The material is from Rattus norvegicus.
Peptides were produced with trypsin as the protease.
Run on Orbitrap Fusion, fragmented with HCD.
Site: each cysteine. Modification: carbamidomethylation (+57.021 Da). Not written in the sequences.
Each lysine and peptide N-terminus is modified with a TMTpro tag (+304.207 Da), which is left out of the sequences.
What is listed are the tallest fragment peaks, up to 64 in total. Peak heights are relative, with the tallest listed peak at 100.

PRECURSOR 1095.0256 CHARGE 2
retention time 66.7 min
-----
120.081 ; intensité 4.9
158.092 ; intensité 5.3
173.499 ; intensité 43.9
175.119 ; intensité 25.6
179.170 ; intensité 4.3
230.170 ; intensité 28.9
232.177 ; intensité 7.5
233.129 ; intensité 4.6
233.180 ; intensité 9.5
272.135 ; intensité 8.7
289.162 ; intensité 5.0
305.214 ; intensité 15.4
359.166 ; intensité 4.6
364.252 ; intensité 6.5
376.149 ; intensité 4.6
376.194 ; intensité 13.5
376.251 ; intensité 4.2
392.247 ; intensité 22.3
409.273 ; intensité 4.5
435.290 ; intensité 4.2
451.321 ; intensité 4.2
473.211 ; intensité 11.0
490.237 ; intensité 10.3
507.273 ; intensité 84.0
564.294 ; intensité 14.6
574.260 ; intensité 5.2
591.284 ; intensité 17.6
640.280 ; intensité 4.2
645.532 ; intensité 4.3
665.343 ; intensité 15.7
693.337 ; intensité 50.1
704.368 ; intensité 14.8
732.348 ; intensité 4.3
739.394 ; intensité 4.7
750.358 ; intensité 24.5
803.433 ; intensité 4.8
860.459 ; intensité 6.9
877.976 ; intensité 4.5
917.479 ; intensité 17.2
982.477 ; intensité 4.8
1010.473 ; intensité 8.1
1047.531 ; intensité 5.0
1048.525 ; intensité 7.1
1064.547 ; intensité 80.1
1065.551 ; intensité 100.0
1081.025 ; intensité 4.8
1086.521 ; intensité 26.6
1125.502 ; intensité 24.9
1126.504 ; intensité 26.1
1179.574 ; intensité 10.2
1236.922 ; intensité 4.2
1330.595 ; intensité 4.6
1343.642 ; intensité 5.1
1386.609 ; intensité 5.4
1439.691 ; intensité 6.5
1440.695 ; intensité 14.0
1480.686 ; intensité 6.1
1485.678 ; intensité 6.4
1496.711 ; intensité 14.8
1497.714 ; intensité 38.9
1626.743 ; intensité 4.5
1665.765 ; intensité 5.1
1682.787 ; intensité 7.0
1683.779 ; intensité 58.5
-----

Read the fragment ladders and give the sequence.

At charge 2+, a precursor m/z of 1095.0256 gives a neutral mass of 2188.037 Da.

Reading the y ions from the C-terminus, with water plus a proton (19.018) as the start:
y1 175.119: +156.101 = R
y2 289.162: +114.043 = N
y3 376.194: +87.032 = S
y4 490.237: +114.043 = N
y5 591.284: +101.047 = T
y6 704.368: +113.084 = L/I
y7 803.433: +99.065 = V
y8 860.459: +57.026 = G
y9 917.479: +57.020 = G
y10 1064.547: +147.068 = F
y11 1179.574: +115.027 = D
y13 1439.691: +260.117 = a gap that may be L/I + M(+15.99), or P + Y (this step gives no order)
y14 1496.711: +57.020 = G
y ion 1682.787: +186.076 = a gap that may be W, or A + D, or E + G (this step gives no order)
What remains between the final y ion and the whole peptide (MH+)? 506.26 = a gap that may be D + S, after taking off the terminal +304.21 (this step gives no order)

b series, read from the N-terminus, starting from a proton (1.007):
b1 392.247: +391.240 = S with the terminal +304.21
b2 507.273: +115.026 = D
b3 564.294: +57.021 = G
b4 693.337: +129.043 = E
b5 750.358: +57.021 = G
b7 1010.473: +260.115 = a gap that may be L/I + M(+15.99), or P + Y (this step gives no order)
b8 1125.502: +115.029 = D
b ion 1386.609: +261.107 = a gap that may be F + N (this step gives no order)
b ion 1485.678: +99.069 = V

Together the steps give SDGEG(260.115 Da)DFGGVLTNSNR, with each open stretch written as its mass. Leu and Ile weigh the same, so both are written L.

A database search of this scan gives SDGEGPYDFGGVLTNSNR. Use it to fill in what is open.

The gap of 260.115 is PY, calculated 260.116.
The peptide's calculated mass is 2188.036 Da.

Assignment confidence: very strong
Matched peaks: 1065.55 [y10 M+1]; 507.27 [b2]; 1064.55 [y10]; 693.34 [b4]; 1086.52 [precursor-NH3^2]; 1126.50 [b8 M+1]; 175.12 [y1]; 1125.50 [b8]; 750.36 [b5]; 392.25 [b1]; 591.28 [y5]; 917.48 [y9]; 665.34 [a4]; 305.21 [whole tag]; 704.37 [y6]; 1496.71 [y14]; 564.29 [b3]; 376.19 [y3]; 473.21 [y4-NH3]; 490.24 [y4]; 1179.57 [y11]; 272.14 [y2-NH3]; 1010.47 [b7]; 1682.79 [y16]; 860.46 [y8]; 364.25 [a1]; 1439.69 [y13]; 1485.68 [b12]; 1386.61 [b11]; 158.09 [y1-NH3]; 574.26 [y5-NH3]; 289.16 [y2]; 120.08 [immonium F]; 803.43 [y7]; 982.48 [a7]; 376.15 [internal PYD]; 359.17 [y3-NH3]; 732.35 [b5-H2O]